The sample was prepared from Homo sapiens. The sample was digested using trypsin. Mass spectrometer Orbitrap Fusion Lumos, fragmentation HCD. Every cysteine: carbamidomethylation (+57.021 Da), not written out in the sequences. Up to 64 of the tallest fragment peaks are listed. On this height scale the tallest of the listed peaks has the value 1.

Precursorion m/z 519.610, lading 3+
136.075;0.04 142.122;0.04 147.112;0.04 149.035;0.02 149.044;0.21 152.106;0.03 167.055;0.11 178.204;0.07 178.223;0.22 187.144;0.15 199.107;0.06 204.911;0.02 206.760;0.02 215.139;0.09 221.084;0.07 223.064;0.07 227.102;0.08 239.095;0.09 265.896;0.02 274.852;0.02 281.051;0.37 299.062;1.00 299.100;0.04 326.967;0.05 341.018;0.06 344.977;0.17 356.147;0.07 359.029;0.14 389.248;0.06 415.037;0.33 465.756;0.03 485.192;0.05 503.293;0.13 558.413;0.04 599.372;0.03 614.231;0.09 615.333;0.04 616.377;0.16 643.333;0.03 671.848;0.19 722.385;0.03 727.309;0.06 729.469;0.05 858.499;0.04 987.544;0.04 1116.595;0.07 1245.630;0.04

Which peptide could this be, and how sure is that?
LTPEEEEILNK[GG]K
Confidence in the match: near certain

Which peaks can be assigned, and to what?
147.112  y1+
187.144  a2+
215.139  b2+
356.147  int. PEE
389.248  y2+
503.293  y3+
614.231  int. PEEEE
616.377  y4+
671.848  y10++
727.309  int. PEEEEI
729.469  y5+
858.499  y6+
987.544  y7+
1116.595  y8+
1245.630  y9+

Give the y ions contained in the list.
y1, y2, y3, y4, y5, y6, y7, y8, y9 and y10.

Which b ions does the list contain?
b2.